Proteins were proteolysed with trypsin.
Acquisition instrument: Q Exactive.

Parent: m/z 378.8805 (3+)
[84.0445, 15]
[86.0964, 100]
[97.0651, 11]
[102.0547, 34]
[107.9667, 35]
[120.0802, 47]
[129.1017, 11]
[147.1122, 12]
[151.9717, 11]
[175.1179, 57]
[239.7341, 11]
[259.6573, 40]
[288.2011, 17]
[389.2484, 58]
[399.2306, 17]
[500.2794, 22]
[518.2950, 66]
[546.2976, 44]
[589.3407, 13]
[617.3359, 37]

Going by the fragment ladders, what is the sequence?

Neutral precursor mass: 1133.620 Da, from m/z 378.8805 at charge 3+.

y fragments, read from the C-terminus, starting with one water and one proton (19.018):
y1 175.1179: +156.1001 = R
y2 288.2011: +113.0832 = L/I
y3 389.2484: +101.0473 = T
y4 518.2950: +129.0466 = E
MH+ - last y ion: 616.33 = an unread stretch

Stepping through the b ions from the N-terminus, beginning from a proton (1.007):
b? 399.2306: +398.2233 = an unread stretch
b? 546.2976: +147.0670 = F
b? 617.3359: +71.0383 = A

These steps get as far as [398.2233]FAETLR, leaving the gaps open. Leu and Ile weigh the same, so both are written L.

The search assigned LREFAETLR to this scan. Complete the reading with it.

398.2233: LRE, 398.228 by calculation
Total: 1133.619 Da calculated, 1133.620 Da from the precursor.

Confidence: 99%
Peaks accounted for:
immonium L/I 86.0964
y4 518.2950
y3 389.2484
y1 175.1179
immonium F 120.0802
b4 546.2976
b5 617.3359
immonium E 102.0547
y4-H2O 500.2794
y2 288.2011
b3 399.2306
immonium E-H2O 84.0445
a5 589.3407